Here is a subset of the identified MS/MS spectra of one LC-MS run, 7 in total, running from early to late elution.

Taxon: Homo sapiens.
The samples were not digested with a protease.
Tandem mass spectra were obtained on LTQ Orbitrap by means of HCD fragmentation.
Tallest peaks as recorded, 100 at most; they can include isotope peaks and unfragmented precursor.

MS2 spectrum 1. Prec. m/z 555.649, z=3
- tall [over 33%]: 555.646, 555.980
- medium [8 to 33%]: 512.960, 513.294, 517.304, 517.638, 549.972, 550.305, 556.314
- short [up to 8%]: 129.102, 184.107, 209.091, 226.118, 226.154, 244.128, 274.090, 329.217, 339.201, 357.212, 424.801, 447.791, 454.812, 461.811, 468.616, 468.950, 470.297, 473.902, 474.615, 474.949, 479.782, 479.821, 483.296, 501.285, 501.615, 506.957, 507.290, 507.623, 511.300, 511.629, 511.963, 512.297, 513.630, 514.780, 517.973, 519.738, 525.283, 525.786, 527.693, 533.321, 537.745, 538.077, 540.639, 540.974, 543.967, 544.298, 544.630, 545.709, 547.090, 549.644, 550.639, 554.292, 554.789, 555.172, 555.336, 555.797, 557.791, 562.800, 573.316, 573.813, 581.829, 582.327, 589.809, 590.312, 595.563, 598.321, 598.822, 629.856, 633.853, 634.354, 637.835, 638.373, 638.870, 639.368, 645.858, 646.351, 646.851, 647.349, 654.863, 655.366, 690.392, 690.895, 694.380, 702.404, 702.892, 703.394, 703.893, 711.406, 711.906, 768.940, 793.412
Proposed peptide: DKILAHSRIRGRDQ (confidence 99%)
Labelled peaks:
| m/z | ion |
|---|---|
| 226.118 | b2-H2O |
| 244.128 | b2 |
| 329.217 | a3 |
| 339.201 | b3-H2O |
| 357.212 | b3 |
| 470.297 | b4 |
| 517.304 | y13+++ |
| 517.638 | y13+++ iso1 |
| 517.973 | y13+++ iso2 |
| 549.644 | p-H2O+++ |
| 549.972 | p-NH3+++ |
| 550.305 | p-NH3+++ iso1 |
| 550.639 | p-NH3+++ iso2 |
| 555.646 | p+++ |
| 555.980 | p+++ iso1 |
| 556.314 | p+++ iso2 |
| 562.800 | y9++ |
| 589.809 | y10-NH3++ |
| 590.312 | y10-NH3++ iso1 |
| 598.321 | y10++ |
| 598.822 | y10++ iso1 |
| 645.858 | y11-H2O++ |
| 646.351 | y11-NH3++ |
| 646.851 | y11-NH3++ iso1 |
| 647.349 | y11-NH3++ iso2 |
| 654.863 | y11++ |
| 655.366 | y11++ iso1 |
| 702.404 | y12-H2O++ |
| 702.892 | y12-NH3++ |
| 703.394 | y12-NH3++ iso1 |
| 703.893 | y12-NH3++ iso2 |
| 711.406 | y12++ |
| 711.906 | y12++ iso1 |

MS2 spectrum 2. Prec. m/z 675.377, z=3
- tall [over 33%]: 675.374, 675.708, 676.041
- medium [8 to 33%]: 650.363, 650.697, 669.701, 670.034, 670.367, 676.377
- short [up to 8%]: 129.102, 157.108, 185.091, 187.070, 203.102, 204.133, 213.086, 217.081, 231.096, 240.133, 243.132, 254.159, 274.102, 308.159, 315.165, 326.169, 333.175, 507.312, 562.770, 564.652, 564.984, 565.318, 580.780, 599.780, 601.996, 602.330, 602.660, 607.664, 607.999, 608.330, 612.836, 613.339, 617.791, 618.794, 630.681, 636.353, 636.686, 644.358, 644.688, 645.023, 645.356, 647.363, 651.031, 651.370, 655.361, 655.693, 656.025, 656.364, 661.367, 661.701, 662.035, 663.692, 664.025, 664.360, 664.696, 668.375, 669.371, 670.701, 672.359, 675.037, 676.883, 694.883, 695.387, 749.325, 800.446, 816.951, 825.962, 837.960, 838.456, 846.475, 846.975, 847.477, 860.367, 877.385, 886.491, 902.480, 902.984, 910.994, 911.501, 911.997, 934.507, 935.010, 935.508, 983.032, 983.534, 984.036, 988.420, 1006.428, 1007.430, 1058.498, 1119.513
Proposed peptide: RPPRERRFEKPLEEKG (confidence 99%)
Labelled peaks:
| m/z | ion |
|---|---|
| 204.133 | y2 |
| 254.159 | b2 |
| 315.165 | y3-H2O |
| 333.175 | y3 |
| 507.312 | b4 |
| 612.836 | b9++ |
| 613.339 | b9++ iso1 |
| 636.353 | b5 |
| 668.375 | b10-NH3++ |
| 669.371 | p-H2O+++ |
| 669.701 | p-NH3+++ |
| 670.034 | p-NH3+++ iso1 |
| 670.367 | p-NH3+++ iso2 |
| 670.701 | p-NH3+++ iso3 |
| 672.359 | y6 |
| 675.374 | p+++ |
| 675.708 | p+++ iso1 |
| 676.041 | p+++ iso2 |
| 676.377 | p+++ iso3 |
| 694.883 | y11++ |
| 695.387 | y11++ iso1 |
| 800.446 | y7 |
| 837.960 | b13-NH3++ |
| 838.456 | b13-NH3++ iso1 |
| 846.475 | b13++ |
| 846.975 | b13++ iso1 |
| 847.477 | b13++ iso2 |
| 902.480 | b14-NH3++ |
| 902.984 | b14-NH3++ iso1 |
| 910.994 | b14++ |
| 911.501 | b14++ iso1 |
| 911.997 | b14++ iso2 |
| 934.507 | y15++ |
| 935.010 | y15++ iso1 |
| 935.508 | y15++ iso2 |

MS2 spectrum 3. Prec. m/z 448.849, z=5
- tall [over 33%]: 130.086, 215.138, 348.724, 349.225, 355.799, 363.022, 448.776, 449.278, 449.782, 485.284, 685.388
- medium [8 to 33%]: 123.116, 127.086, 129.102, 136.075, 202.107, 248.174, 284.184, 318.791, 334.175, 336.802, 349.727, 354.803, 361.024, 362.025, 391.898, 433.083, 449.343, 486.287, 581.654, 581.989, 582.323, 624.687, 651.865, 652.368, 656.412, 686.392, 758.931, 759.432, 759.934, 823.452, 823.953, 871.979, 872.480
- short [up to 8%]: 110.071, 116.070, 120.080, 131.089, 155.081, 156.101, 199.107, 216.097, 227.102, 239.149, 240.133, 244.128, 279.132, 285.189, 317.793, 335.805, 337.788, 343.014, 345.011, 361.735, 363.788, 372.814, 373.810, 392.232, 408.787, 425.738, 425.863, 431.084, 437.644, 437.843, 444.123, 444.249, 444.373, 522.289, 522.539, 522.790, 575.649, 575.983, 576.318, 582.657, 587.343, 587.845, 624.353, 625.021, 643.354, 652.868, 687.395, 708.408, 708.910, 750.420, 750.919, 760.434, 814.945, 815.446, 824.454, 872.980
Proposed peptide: GPSQKPETIELRTFQRKPQ (confidence 99%)
Labelled peaks:
| m/z | ion |
|---|---|
| 120.080 | immonium F |
| 127.086 | a2 |
| 155.081 | b2 |
| 227.102 | y2-NH3 |
| 244.128 | y2 |
| 391.898 | y9+++ |
| 392.232 | y9+++ iso1 |
| 522.289 | y8-NH3++ |
| 522.790 | y8-NH3++ iso1 |
| 581.654 | y14+++ |
| 581.989 | y14+++ iso1 |
| 582.323 | y14+++ iso2 |
| 582.657 | y14+++ iso3 |
| 587.343 | y9++ |
| 587.845 | y9++ iso1 |
| 624.353 | y15+++ |
| 624.687 | y15+++ iso1 |
| 625.021 | y15+++ iso2 |
| 643.354 | y10-NH3++ |
| 651.865 | y10++ |
| 652.368 | y10++ iso1 |
| 652.868 | y10++ iso2 |
| 708.408 | y11++ |
| 708.910 | y11++ iso1 |
| 750.420 | y12-NH3++ |
| 750.919 | y12-NH3++ iso1 |
| 758.931 | y12++ |
| 759.432 | y12++ iso1 |
| 759.934 | y12++ iso2 |
| 760.434 | y12++ iso3 |
| 814.945 | y13-NH3++ |
| 815.446 | y13-NH3++ iso1 |
| 823.452 | y13++ |
| 823.953 | y13++ iso1 |
| 824.454 | y13++ iso2 |
| 871.979 | y14++ |
| 872.480 | y14++ iso1 |
| 872.980 | y14++ iso2 |

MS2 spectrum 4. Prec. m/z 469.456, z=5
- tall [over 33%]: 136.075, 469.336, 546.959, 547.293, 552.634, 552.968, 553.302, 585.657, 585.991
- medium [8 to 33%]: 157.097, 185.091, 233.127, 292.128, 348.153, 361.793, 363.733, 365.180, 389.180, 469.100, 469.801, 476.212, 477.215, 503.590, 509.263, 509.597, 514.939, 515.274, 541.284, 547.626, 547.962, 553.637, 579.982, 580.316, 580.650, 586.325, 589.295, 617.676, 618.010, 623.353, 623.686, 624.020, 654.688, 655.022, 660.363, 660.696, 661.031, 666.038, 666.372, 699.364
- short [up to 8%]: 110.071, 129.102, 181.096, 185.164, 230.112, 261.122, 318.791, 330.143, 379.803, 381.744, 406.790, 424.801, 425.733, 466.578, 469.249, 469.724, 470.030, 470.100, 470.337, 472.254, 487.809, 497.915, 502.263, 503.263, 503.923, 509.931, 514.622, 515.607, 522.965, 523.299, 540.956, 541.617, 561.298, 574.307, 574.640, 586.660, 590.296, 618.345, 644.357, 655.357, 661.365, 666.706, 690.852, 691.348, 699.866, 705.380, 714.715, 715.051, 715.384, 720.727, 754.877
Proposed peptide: SPYQLVLQHSRLRGRQHGPN (confidence 90%)
Labelled peaks:
| m/z | ion |
|---|---|
| 110.071 | immonium H |
| 136.075 | immonium Y |
| 157.097 | a2 |
| 185.091 | b2 |
| 230.112 | y2 |
| 233.127 | PY-CO internal |
| 261.122 | PY internal |
| 292.128 | YQ internal |
| 330.143 | b3-H2O |
| 348.153 | b3 |
| 389.180 | PYQ internal |
| 472.254 | y12+++ |
| 476.212 | b4 |
| 477.215 | b4 iso1 |
| 502.263 | PYQL internal |
| 509.263 | y9-NH3++ |
| 514.939 | y13+++ |
| 515.274 | y13+++ iso1 |
| 515.607 | y13+++ iso2 |
| 552.634 | y14+++ |
| 552.968 | y14+++ iso1 |
| 553.302 | y14+++ iso2 |
| 553.637 | y14+++ iso3 |
| 561.298 | a5 |
| 585.657 | y15+++ |
| 585.991 | y15+++ iso1 |
| 586.325 | y15+++ iso2 |
| 586.660 | y15+++ iso3 |
| 589.295 | b5 |
| 590.296 | b5 iso1 |
| 623.353 | y16+++ |
| 623.686 | y16+++ iso1 |
| 624.020 | y16+++ iso2 |
| 666.038 | y17+++ |
| 666.372 | y17+++ iso1 |
| 666.706 | y17+++ iso2 |
| 699.364 | y12-NH3++ |
| 699.866 | y12-NH3++ iso1 |
| 705.380 | b18+++ |

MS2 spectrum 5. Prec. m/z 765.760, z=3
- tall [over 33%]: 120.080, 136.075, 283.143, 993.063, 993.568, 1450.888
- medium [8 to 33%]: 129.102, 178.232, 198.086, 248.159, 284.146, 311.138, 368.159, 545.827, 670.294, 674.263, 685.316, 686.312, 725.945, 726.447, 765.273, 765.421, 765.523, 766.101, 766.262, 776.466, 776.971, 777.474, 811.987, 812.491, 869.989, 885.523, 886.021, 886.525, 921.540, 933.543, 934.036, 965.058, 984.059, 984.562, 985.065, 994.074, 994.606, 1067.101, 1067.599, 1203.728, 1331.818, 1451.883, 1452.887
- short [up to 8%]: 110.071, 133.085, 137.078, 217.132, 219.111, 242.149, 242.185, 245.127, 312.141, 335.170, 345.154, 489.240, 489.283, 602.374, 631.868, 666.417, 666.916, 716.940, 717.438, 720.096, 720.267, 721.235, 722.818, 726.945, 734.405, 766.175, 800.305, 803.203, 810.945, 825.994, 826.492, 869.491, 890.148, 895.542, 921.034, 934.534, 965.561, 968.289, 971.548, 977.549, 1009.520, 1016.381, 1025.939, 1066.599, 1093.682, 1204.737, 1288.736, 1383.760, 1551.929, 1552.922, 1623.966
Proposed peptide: YFGSAFATPFLVVRHQLLKT (confidence 99%)
Labelled peaks:
| m/z | ion |
|---|---|
| 110.071 | immonium H |
| 120.080 | immonium F |
| 136.075 | immonium Y |
| 137.078 | immonium Y iso1 |
| 217.132 | PF-CO internal |
| 219.111 | AF internal |
| 242.149 | QL internal |
| 242.185 | LK internal |
| 245.127 | PF internal |
| 248.159 | y2 |
| 283.143 | a2 |
| 284.146 | a2 iso1 |
| 311.138 | b2 |
| 312.141 | b2 iso1 |
| 368.159 | b3 |
| 716.940 | y12-H2O++ |
| 717.438 | y12-NH3++ |
| 725.945 | y12++ |
| 726.447 | y12++ iso1 |
| 726.945 | y12++ iso2 |
| 776.466 | y13++ |
| 776.971 | y13++ iso1 |
| 777.474 | y13++ iso2 |
| 811.987 | y14++ |
| 812.491 | y14++ iso1 |
| 885.523 | y15++ |
| 886.021 | y15++ iso1 |
| 886.525 | y15++ iso2 |
| 895.542 | y7 |
| 921.034 | y16++ |
| 984.059 | y18-H2O++ |
| 984.562 | y18-H2O++ iso1 |
| 985.065 | y18-H2O++ iso2 |
| 993.063 | y18++ |
| 993.568 | y18++ iso1 |
| 994.074 | y18++ iso2 |
| 994.606 | y8 |
| 1066.599 | y19++ |
| 1067.101 | y19++ iso1 |
| 1067.599 | y19++ iso2 |
| 1093.682 | y9 |
| 1450.888 | y12 |
| 1451.883 | y12 iso1 |
| 1452.887 | y12 iso2 |
| 1551.929 | y13 |
| 1552.922 | y13 iso1 |

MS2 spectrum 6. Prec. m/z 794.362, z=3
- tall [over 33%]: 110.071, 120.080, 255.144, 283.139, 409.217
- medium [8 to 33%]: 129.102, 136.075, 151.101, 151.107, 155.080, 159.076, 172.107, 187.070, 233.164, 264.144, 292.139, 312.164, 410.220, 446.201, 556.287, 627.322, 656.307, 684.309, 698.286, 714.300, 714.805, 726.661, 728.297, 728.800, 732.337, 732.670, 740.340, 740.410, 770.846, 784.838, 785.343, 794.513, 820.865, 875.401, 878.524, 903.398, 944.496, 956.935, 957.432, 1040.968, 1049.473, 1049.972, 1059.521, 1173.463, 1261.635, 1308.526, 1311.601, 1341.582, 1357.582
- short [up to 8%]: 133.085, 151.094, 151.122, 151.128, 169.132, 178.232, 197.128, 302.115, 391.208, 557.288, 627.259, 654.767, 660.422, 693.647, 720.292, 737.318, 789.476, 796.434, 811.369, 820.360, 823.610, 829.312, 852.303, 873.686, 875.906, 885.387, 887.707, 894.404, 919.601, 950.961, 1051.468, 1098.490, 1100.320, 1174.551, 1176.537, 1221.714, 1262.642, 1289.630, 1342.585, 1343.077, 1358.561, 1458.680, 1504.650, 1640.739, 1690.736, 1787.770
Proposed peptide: DAPGQYGAYFHDDGFLAFPGHV (confidence 99%)
Labelled peaks:
| m/z | ion |
|---|---|
| 110.071 | immonium H |
| 120.080 | immonium F |
| 136.075 | immonium Y |
| 159.076 | a2 |
| 187.070 | b2 |
| 255.144 | y2 |
| 283.139 | PGQ internal |
| 292.139 | PGH internal |
| 312.164 | y3 |
| 391.208 | y4-H2O |
| 409.217 | y4 |
| 410.220 | y4 iso1 |
| 446.201 | PGQY internal |
| 556.287 | y5 |
| 557.288 | y5 iso1 |
| 627.322 | y6 |
| 656.307 | y12++ |
| 732.337 | y20+++ |
| 732.670 | y20+++ iso1 |
| 740.410 | y7 |
| 811.369 | y14++ |
| 875.401 | y16++ |
| 875.906 | y16++ iso1 |
| 944.496 | y9 |
| 956.935 | y17++ |
| 957.432 | y17++ iso1 |
| 1040.968 | y19-NH3++ |
| 1049.473 | y19++ |
| 1049.972 | y19++ iso1 |
| 1059.521 | y10 |
| 1174.551 | y11 |
| 1311.601 | y12 |
| 1458.680 | y13 |

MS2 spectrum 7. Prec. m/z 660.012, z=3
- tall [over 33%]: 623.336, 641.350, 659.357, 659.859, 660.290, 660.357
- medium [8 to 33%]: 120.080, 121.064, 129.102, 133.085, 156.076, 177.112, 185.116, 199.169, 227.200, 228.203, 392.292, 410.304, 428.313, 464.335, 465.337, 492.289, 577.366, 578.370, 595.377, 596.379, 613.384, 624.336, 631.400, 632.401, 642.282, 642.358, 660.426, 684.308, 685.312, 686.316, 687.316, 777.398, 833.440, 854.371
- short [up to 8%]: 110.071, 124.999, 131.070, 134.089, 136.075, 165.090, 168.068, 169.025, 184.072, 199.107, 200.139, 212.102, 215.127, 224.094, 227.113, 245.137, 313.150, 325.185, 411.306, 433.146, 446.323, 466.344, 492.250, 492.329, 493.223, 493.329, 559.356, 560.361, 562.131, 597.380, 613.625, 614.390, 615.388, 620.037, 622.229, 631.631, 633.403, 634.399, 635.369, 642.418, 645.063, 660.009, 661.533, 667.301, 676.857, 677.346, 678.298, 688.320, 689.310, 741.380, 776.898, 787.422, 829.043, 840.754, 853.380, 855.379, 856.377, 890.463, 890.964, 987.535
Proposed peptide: TPNLAEFAFSLYRQLAH (confidence 90%)
Labelled peaks:
| m/z | ion |
|---|---|
| 110.071 | immonium H |
| 120.080 | immonium F |
| 136.075 | immonium Y |
| 156.076 | y1 |
| 199.107 | b2 |
| 227.113 | y2 |
| 313.150 | b3 |
| 660.009 | p+++ |
| 676.857 | y11++ |
| 741.380 | y12++ |
| 776.898 | y13++ |
| 777.398 | y13++ iso1 |
| 787.422 | y6 |
| 833.440 | y14++ |
| 890.463 | y15++ |
| 890.964 | y15++ iso1 |
| 987.535 | y8 |